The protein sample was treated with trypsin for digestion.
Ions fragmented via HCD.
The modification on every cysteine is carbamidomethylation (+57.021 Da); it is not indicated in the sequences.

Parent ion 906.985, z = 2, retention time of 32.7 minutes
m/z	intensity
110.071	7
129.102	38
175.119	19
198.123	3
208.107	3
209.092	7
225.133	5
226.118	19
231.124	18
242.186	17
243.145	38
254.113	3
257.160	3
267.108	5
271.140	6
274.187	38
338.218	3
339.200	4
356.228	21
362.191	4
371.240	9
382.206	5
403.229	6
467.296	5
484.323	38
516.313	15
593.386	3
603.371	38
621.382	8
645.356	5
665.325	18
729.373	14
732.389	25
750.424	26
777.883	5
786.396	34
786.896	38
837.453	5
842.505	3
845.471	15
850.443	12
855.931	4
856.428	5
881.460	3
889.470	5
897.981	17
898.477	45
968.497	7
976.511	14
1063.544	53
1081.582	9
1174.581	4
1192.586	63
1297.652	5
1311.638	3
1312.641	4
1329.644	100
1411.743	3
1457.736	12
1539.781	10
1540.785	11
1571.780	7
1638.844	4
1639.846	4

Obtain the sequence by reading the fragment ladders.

Precursor (2+) at m/z 906.985: neutral mass 1811.955 Da.

y series from the C-terminal end, starting value H2O + H+ (19.018):
y1 175.119: +156.101 = R
y2 274.187: +99.068 = V
y3 403.229: +129.042 = E
y4 516.313: +113.084 = L/I
y5 645.356: +129.043 = E
y6 732.389: +87.033 = S
y7 845.471: +113.082 = L/I
y8 976.511: +131.040 = M
y9 1063.544: +87.033 = S
y10 1192.586: +129.042 = E
y11 1329.644: +137.058 = H
y12 1457.736: +128.092 = K
y13 1571.780: +114.044 = N
Remaining mass between the last y ion and MH+: 241.18 = possibly K + L/I (order not shown)

The b series goes from the N-terminus, and its starting value is a proton (1.007):
b2 242.186: +241.179 = possibly K + L/I (order not shown)
b3 356.228: +114.042 = N
b4 484.323: +128.095 = K
b5 621.382: +137.059 = H
b6 750.424: +129.042 = E
b7 837.453: +87.029 = S
b8 968.497: +131.044 = M
b9 1081.582: +113.085 = L/I
b11 1297.652: +216.070 = possibly D + T, or E + S (order not shown)
b13 1539.781: +242.129 = possibly E + L/I, or K + N (order not shown)
b14 1638.844: +99.063 = V
Difference between MH+ less water and the last b ion: 156.11 = R

These singly charged ions give only part of the sequence: (241.179 Da)NKHESMLSELEVR. Leu and Ile weigh the same, so both are written L.

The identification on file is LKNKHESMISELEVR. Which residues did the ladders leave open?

- LK: calculated 241.179, observed 241.179
Peptide mass: 1811.956 Da (calculated).

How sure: 0.99
Explained peaks: 110.071 -> imm H, 175.119 -> y1, 242.186 -> b2, 243.145 -> internal-KN, 257.160 -> y2-NH3, 267.108 -> internal-HE, 274.187 -> y2, 338.218 -> b3-H2O, 339.200 -> b3-NH3, 356.228 -> b3, 371.240 -> internal-KNK, 403.229 -> y3, 467.296 -> b4-NH3, 484.323 -> b4, 516.313 -> y4, 593.386 -> a5, 603.371 -> b5-H2O, 621.382 -> b5, 645.356 -> y5, 665.325 -> y11^2+, 729.373 -> y12^2+, 732.389 -> y6, 750.424 -> b6, 777.883 -> y13-NH3^2+, 786.396 -> y13^2+, 786.896 -> y13^2+ iso1, 837.453 -> b7, 845.471 -> y7, 850.443 -> y14^2+, 897.981 -> parent-H2O^2+, 898.477 -> parent-NH3^2+, 968.497 -> b8, 976.511 -> y8, 1063.544 -> y9, 1081.582 -> b9, 1174.581 -> y10-H2O, 1192.586 -> y10, 1297.652 -> b11, 1311.638 -> y11-H2O, 1312.641 -> y11-H2O iso1, 1329.644 -> y11, 1457.736 -> y12, 1539.781 -> b13, 1540.785 -> b13 iso1, 1571.780 -> y13, 1638.844 -> b14, 1639.846 -> b14 iso1